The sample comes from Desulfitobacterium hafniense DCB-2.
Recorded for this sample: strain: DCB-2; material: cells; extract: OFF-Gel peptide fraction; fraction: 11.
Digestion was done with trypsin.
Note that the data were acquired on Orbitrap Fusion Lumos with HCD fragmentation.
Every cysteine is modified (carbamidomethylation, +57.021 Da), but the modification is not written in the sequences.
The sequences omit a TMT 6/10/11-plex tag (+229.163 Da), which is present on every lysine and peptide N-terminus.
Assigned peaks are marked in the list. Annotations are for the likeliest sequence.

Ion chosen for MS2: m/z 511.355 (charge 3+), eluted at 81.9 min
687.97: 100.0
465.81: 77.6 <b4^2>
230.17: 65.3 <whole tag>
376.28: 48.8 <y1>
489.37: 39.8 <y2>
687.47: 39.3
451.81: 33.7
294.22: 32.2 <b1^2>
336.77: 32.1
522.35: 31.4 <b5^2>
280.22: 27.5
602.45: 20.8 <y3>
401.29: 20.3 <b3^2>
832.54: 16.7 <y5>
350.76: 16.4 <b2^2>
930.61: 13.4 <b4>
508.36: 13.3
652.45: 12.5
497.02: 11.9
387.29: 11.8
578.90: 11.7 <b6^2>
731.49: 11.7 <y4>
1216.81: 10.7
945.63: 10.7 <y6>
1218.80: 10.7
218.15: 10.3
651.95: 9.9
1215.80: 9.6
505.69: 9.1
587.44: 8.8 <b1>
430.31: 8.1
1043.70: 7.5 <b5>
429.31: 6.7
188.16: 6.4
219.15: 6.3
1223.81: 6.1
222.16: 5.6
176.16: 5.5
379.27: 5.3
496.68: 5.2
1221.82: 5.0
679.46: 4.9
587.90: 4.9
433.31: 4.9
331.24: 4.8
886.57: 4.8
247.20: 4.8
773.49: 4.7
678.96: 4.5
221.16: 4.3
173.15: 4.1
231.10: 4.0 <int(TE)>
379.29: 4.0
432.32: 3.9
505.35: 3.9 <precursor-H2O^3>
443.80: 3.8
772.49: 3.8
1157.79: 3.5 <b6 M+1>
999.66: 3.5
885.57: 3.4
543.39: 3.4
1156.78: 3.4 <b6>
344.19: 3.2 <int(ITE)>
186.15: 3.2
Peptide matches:
* KITEIIK 0.99
Formula: C63[13C]12H133N12[15N]3O17 | Monoisotopic mass: 1531.0318 Da | Protein: NAD-dependent epimerase/dehydratase (Dhaf_4463, B8FVR4) | Protein positions: 274-280 | Species: Desulfitobacterium hafniense | Observed mass: 1531.043 Da